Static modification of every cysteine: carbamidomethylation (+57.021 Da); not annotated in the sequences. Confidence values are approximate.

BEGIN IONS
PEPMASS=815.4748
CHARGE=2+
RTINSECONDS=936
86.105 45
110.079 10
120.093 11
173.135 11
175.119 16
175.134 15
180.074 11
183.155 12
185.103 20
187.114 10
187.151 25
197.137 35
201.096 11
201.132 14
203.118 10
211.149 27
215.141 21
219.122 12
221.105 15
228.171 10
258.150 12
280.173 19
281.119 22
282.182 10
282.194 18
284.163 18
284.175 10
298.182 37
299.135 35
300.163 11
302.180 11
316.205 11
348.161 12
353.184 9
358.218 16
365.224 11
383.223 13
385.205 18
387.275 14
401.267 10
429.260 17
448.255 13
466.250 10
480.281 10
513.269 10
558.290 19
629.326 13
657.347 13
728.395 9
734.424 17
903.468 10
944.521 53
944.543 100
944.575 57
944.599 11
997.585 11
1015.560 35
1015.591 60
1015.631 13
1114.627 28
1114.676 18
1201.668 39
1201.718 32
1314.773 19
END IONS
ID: ITTLSVAPLFAEVIR
Posterior probability: 99%
Elemental formula: C76H128N18O21
Calculated mass: 1628.9501 Da
Intensity explained: 37%
Cleavages seen: 10 of 14
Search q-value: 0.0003
Protein: Ribose-phosphate pyrophosphokinase (prs, P56184)
Neutral mass: 1628.935 Da
Residues the ladder does not order: I1-T2, P8-L9, F10-A11, V13-I14
Annotation: 944.543 = y8; 1015.591 = y9; 298.182 = b3-H2O; 1201.718 = y11; 1114.627 = b11; 187.151 = a2; 215.141 = b2; 558.290 = internal PLFAE; 1314.773 = y12; 1114.676 = y10; 429.260 = b4; 734.424 = y6; 358.218 = internal PLF; 175.119 = y1; 387.275 = y3; 258.150 = internal SVA; 997.585 = y9-H2O; 282.182 = internal APL

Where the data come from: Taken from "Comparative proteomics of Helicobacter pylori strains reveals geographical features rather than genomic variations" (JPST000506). Digest: trypsin.